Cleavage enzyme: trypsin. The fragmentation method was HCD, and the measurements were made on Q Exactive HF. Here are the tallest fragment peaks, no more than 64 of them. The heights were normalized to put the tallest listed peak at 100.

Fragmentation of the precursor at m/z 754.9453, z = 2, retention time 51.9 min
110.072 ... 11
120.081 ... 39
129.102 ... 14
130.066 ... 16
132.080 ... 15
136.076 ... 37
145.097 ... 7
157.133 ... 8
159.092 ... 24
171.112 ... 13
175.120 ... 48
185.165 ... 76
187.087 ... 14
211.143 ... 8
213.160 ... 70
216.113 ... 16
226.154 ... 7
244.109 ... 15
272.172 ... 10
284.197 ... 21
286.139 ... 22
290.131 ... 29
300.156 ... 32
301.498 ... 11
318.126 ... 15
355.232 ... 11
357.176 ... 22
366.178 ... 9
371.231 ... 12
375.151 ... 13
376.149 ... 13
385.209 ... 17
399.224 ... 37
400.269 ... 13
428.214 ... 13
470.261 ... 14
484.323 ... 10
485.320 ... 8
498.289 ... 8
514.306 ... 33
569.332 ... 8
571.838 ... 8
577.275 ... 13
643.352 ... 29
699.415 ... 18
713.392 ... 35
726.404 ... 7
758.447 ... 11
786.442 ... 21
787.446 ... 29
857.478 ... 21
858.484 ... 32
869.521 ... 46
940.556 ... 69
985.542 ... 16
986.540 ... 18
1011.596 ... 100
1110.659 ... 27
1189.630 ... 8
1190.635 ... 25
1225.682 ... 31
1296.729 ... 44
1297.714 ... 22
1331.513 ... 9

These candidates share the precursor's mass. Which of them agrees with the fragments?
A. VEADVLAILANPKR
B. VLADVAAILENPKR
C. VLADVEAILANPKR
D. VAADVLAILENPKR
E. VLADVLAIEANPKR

B
b and y ions matched to peaks: 4 for A, 15 for B, 11 for C, 9 for D and 11 for E.

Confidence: 99%
Peak assignments:
171.112 → int VA
175.120 → y1
185.165 → a2
213.160 → b2
226.154 → int PK
284.197 → b3
286.139 → int ADV
300.156 → int LAD
355.232 → int VAAI
357.176 → int LEN
371.231 → a4
399.224 → b4
400.269 → y3
470.261 → int ILEN
498.289 → b5
514.306 → y4
569.332 → b6
643.352 → y5
869.521 → y7
940.556 → y8
1011.596 → y9
1110.659 → y10
1225.682 → y11
1296.729 → y12